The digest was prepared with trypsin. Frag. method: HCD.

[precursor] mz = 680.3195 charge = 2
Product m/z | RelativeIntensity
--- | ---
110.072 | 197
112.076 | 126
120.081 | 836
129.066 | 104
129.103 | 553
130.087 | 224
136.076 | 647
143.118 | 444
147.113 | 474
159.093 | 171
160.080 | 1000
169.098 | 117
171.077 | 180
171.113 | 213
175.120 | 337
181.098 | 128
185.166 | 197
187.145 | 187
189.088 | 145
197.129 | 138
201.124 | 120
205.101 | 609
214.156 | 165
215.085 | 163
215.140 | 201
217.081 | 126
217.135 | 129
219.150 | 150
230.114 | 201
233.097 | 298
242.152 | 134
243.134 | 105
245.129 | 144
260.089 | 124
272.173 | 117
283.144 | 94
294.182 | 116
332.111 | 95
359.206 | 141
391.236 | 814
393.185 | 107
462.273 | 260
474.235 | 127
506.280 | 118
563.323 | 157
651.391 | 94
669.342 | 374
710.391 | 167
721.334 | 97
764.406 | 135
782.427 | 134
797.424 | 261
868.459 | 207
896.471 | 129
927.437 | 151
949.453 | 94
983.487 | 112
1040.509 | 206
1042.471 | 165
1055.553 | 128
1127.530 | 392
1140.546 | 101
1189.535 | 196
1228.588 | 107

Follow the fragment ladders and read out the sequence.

Neutral mass 1358.624 Da (precursor m/z 680.3195, 2+).

Series: y; read from: C-terminus; start: water plus a proton (19.018):
y1 147.113: +128.095 = K
y2 294.182: +147.069 = F
y3 391.236: +97.054 = P
y4 462.273: +71.037 = A
y5 563.323: +101.050 = T
y6 710.391: +147.068 = F
y7 797.424: +87.033 = S
y8 868.459: +71.035 = A
y9 983.487: +115.028 = D
y10 1040.509: +57.022 = G
y12 1228.588: +188.079 = a gap, perhaps G + M, or S + T
Spacing between the final y ion and MH+: 131.04 = M

From these steps alone: M<188.079>GDASFTAPFK.

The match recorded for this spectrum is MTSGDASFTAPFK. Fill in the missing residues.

188.079: TS, 188.080 by calculation
Total: 1358.618 Da calculated, 1358.624 Da from the precursor.

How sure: very high, 99%
Marked peaks: 120.081: imm. F | 391.236: y3+ | 205.101: a2+ | 129.103: y1-H2O+ | 147.113: y1+ | 233.097: b2+ | 797.424: y7+ | 462.273: y4+ | 130.087: y1-NH3+ | 868.459: y8+ | 1040.509: y10+ | 710.391: y6+ | 215.085: b2-H2O+ | 563.323: y5+ | 260.089: SGD internal | 294.182: y2+ | 983.487: y9+ | 1228.588: y12+
Likely co-fragmented peptide: TDDENIYISMR/2 at m/z 678.81, with 175.120: y1+ | 217.081: b2+ | 332.111: b3+ | 506.280: y4+ | 669.342: y5+ | 782.427: y6+ | 896.471: y7+ | 1140.546: y9+